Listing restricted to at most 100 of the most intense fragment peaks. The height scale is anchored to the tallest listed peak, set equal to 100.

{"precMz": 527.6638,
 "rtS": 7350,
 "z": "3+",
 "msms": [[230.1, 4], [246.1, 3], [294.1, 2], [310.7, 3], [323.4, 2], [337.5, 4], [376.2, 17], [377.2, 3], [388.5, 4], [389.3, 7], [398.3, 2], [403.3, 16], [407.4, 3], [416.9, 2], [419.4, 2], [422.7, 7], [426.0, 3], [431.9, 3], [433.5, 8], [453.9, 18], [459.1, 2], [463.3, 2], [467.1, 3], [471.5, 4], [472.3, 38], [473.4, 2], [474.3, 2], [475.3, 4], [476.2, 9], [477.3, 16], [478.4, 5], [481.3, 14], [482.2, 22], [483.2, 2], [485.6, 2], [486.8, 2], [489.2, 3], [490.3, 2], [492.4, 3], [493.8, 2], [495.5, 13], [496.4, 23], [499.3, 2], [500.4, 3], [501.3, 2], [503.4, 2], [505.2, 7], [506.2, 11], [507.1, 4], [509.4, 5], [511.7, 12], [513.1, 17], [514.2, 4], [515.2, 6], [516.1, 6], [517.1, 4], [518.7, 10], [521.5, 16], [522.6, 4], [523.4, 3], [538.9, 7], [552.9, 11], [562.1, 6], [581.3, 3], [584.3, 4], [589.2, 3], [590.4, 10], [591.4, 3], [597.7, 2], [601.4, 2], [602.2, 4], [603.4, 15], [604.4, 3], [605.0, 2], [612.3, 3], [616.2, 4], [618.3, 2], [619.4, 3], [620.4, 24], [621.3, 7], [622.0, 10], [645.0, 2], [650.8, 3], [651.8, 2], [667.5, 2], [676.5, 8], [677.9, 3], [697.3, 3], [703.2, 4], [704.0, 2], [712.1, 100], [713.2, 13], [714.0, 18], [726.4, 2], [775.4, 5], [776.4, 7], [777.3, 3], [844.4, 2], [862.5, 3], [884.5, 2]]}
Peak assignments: 376.2 y1 | 477.3 y2 | 590.4 y3 | 776.4 y4 | 403.3 b3^2 | 496.4 b4^2 | 552.9 b5^2 | 603.4 b6^2 | 377.2 y1+i | 478.4 y2+i | 591.4 y3+i | 777.3 y4+i
Proposed peptide: [TMT6plex]-K[TMT6plex]SMWITK[TMT6plex] (prob. 99%)
Modifications: a TMT 6/10/11-plex tag on the N-terminus, a TMT 6/10/11-plex tag on K1 and a TMT 6/10/11-plex tag on K7
Chemical formula: C65[13C]12H128N13[15N]3O16S
Intensity explained: 18%
Bond coverage: 4 of 6
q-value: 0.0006

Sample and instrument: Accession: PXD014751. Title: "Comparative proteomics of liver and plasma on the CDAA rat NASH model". The sample was prepared from Rattus norvegicus. Recorded for this sample: strain: Han Wistar (RjHan:WI); time: 12 weeks on diet; diet: CDAA and CSAA animals mixed in one TMT plex. Enzymatic digestion was performed using trypsin. Which instrument and fragmentation? Orbitrap Fusion Lumos and CID. Expect fragment mass errors of up to 0.5 m/z.